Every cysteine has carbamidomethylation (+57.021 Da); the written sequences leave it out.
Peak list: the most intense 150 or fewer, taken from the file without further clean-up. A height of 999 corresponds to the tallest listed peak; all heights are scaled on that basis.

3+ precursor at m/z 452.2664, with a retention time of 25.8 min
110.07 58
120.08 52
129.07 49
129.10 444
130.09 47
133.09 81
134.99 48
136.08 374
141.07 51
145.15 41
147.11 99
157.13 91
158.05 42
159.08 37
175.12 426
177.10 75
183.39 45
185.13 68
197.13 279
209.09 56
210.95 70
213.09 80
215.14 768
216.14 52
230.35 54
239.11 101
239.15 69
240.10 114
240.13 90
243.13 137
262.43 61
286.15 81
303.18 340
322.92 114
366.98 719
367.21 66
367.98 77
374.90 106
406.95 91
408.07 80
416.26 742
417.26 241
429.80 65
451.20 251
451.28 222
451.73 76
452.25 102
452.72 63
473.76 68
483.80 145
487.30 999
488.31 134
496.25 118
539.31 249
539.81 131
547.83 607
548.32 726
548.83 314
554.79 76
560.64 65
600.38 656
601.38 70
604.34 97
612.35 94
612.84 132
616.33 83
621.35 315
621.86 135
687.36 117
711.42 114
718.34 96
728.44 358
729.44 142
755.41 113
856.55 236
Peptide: LEVQ[Deamidated]RQLAIQR
How sure: tentative
Lower-ranked matches: LEVQRQ[Deamidated]LAIQR (doubtful)
Peak labels, assuming the first: internal-LA-CO at 157.13, y1 at 175.12, internal-LA at 185.13, a2 at 215.14, a2 13C at 216.14, b2 at 243.13, y2-NH3 at 286.15, y2 at 303.18, y3 at 416.26, y3 13C at 417.26, y4 at 487.30, y4 13C at 488.31, y9-NH3++ at 548.32, y9-NH3++ 13C at 548.83, y5 at 600.38, y10-H2O++ at 612.35, y10-NH3++ at 612.84, y10++ at 621.35, y10++ 13C at 621.86, y6-NH3 at 711.42, y6 at 728.44, y6 13C at 729.44, b6 at 755.41

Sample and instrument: The specimen is from Homo sapiens. The spectra were recorded with HCD fragmentation.